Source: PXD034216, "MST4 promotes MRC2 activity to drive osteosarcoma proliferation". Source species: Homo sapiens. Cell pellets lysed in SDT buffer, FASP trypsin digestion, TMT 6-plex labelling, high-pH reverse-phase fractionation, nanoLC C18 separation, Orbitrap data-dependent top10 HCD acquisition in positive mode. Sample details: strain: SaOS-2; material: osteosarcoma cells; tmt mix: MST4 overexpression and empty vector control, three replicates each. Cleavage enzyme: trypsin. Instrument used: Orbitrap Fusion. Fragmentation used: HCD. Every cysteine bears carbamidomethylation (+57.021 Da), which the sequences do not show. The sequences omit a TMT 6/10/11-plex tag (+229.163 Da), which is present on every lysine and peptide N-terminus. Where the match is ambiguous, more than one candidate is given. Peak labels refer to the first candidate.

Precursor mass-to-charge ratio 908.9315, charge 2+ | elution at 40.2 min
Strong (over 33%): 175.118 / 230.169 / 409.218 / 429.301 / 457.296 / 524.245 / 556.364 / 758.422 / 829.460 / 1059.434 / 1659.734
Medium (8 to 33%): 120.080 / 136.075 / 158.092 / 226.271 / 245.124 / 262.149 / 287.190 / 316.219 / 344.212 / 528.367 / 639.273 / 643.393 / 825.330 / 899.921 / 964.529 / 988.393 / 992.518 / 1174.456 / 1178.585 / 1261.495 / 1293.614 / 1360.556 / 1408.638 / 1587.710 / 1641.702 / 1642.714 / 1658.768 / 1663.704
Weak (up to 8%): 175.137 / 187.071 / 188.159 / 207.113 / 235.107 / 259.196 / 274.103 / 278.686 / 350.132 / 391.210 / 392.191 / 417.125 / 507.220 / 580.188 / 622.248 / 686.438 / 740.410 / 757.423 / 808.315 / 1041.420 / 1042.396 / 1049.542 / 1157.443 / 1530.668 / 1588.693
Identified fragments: 120.08: imm(F) | 136.08: imm(Y) | 158.09: y1-NH3 | 175.12: y1 | 187.07: int. DA | 207.11: int. AY-CO | 230.17: intact tag | 235.11: int. AY | 245.12: y2-NH3 | 259.20: a1 | 262.15: y2 | 274.10: int. SDA | 287.19: b1 | 316.22: a2 | 344.21: b2 | 350.13: int. DAY | 391.21: y3-H2O | 392.19: y3-NH3 | 409.22: y3 | 417.13: int. GEDD | 429.30: a3 | 457.30: b3 | 507.22: y4-NH3 | 524.25: y4 | 528.37: a4 | 556.36: b4 | 622.25: y5-NH3 | 639.27: y5 | 643.39: b5 | 740.41: b6-H2O | 758.42: b6 | 808.32: y7-NH3 | 825.33: y7 | 829.46: b7 | 899.92: prec-H2O²⁺ | 964.53: a8 | 988.39: y8 | 992.52: b8 | 1041.42: y9-H2O | 1049.54: b9 | 1059.43: y9 | 1157.44: y10-NH3 | 1174.46: y10 | 1178.59: b10 | 1261.50: y11 | 1293.61: b11 | 1360.56: y12 | 1408.64: b12 | 1530.67: y14
Interpretation: GGLVSDAYGEDDFSR - 0.99
Modifications: only the fixed ones | Molecular formula: C75[13C]4H118N19[15N]O29 | Theoretical neutral mass: 1815.8478 Da | Cleavages seen: 14 of 14 | Organism: Homo sapiens | Residues the ladder does not order: none